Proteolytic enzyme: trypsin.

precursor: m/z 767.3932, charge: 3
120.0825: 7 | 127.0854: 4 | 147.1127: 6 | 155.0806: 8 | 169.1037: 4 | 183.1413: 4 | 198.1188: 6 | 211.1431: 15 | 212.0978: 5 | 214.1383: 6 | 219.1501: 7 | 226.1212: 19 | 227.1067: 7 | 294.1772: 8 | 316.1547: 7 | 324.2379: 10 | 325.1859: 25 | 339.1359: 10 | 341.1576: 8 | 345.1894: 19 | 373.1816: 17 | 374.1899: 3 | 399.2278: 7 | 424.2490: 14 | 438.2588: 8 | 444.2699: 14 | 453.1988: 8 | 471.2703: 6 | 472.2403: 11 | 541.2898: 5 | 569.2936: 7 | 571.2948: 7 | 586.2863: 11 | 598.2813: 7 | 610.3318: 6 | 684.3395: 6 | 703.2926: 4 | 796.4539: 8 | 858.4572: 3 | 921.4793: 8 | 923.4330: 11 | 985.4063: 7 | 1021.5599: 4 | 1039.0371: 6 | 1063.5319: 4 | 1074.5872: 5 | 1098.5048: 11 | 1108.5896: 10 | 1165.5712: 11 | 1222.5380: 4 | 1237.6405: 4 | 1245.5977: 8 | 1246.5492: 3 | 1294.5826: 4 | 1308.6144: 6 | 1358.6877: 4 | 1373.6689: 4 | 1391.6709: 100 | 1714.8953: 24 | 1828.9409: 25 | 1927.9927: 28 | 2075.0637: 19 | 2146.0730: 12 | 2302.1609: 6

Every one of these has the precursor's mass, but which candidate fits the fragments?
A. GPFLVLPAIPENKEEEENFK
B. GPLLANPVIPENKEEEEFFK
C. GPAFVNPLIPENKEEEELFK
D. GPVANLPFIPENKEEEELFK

Answer: C

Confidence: confident
Explained peaks: 120.08 (imm(F)), 127.09 (a2), 147.11 (y1), 155.08 (b2), 198.12 (a3), 211.14 (internal-PL), 226.12 (b3), 294.18 (y2), 325.19 (internal-NPL), 345.19 (a4), 373.18 (b4), 374.19 (b4 13C), 424.25 (internal-VNPL), 453.20 (y7-H2O(2+)), 472.24 (b5), 569.29 (b6-NH3), 586.29 (b6), 598.28 (internal-PENKE), 796.45 (b8), 923.43 (y7), 1165.57 (y9), 1294.58 (y10), 1373.67 (y11-H2O), 1391.67 (y11), 1714.90 (y14), 1828.94 (y15), 1927.99 (y16), 2075.06 (y17), 2146.07 (y18)